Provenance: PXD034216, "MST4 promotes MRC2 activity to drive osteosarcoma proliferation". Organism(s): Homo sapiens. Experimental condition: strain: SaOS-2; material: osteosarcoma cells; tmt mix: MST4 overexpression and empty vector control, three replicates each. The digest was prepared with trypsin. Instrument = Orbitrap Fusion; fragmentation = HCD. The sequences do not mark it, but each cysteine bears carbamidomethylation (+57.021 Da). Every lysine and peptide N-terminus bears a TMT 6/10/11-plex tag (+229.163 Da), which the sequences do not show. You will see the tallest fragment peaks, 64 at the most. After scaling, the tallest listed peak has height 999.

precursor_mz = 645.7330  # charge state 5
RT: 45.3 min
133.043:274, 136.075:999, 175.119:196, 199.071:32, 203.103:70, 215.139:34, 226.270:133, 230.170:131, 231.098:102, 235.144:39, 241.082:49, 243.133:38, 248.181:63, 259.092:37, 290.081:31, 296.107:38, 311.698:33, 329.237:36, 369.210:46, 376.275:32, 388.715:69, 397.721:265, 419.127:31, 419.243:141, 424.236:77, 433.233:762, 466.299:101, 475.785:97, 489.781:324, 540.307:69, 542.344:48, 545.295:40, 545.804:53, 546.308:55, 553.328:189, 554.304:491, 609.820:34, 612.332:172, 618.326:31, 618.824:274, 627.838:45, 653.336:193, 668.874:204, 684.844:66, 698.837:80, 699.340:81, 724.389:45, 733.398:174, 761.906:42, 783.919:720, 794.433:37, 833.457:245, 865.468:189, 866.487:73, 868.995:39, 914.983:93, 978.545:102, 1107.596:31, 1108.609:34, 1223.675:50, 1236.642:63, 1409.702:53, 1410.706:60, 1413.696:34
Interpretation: VHSPSGALEECYVTEIDQDKYAVR - confident
Mods: only the fixed ones
Precursor mass error: +1.9 ppm
Share of listed intensity explained: 73%
Bonds covered: 16 of 23
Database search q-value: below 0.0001
Protein match: Filamin-A (FLNA, P21333)
Residues: 2368-2391
Assigned peaks: 133.043 (imm. C(cam)) | 136.075 (imm. Y) | 175.119 (y1) | 203.103 (int TE-CO) | 215.139 (int LE-CO) | 230.170 (cleaved tag) | 231.098 (int TE) | 241.082 (int EE-H2O) | 243.133 (int LE) | 259.092 (int EE) | 290.081 (int EC) | 329.237 (b1) | 369.210 (b5++) | 388.715 (b6-H2O++) | 397.721 (b6++) | 424.236 (b7-H2O++) | 466.299 (b2) | 489.781 (b8++) | 545.295 (b9-H2O++) | 546.308 (y7-NH3++) | 553.328 (b3) | 554.304 (b9++) | 609.820 (b10-H2O++) | 612.332 (y8++) | 618.824 (b10++) | 668.874 (y9++) | 698.837 (b11++) | 699.340 (b11++ isotope) | 724.389 (y10-H2O++) | 733.398 (y10++) | 783.919 (y11++) | 794.433 (b6) | 833.457 (y12++) | 865.468 (b7) | 914.983 (y13++) | 978.545 (b8) | 1107.596 (b9) | 1108.609 (b9 isotope) | 1236.642 (b10)